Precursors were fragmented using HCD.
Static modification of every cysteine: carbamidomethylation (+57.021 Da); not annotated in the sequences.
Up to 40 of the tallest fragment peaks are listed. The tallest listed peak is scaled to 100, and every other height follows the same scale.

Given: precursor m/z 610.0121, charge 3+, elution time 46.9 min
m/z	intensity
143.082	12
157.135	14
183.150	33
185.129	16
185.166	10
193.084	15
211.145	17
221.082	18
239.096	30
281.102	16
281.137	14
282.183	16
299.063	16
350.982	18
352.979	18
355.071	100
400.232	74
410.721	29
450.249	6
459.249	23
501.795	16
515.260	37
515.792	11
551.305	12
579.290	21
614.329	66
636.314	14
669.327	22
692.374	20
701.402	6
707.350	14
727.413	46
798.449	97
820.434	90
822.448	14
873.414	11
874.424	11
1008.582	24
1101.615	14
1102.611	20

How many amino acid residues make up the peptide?
17 residues.

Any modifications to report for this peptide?
The answer is no.

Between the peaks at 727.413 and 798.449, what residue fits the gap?
Gap: 71.036 | Match: alanine (A) | Residue mass: 71.037

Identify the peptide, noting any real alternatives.
LAAGHELQPLAIVDQRP, probability 99%

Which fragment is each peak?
[(400.23, "y3"), (515.26, "y4"), (614.33, "y5"), (727.41, "y6"), (798.45, "y7"), (1008.58, "y9"), (822.45, "y15++"), (185.13, "b2"), (450.25, "b5"), (579.29, "b6"), (692.37, "b7"), (820.43, "b8"), (410.72, "b8++"), (459.25, "b9++"), (515.79, "b10++"), (1101.62, "b11"), (551.31, "b11++"), (157.14, "a2"), (143.08, "internal AA"), (183.15, "internal PL-CO"), (211.15, "internal PL"), (282.18, "internal PLA")]

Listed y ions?
y3, y4, y5, y6, y7, y9 and y15.

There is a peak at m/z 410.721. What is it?
The ion observed at m/z 410.721 is b8++. It represents the first 8 residues (LAAGHELQ), charge 2+.

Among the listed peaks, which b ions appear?
b2, b5, b6, b7, b8, b9, b10 and b11.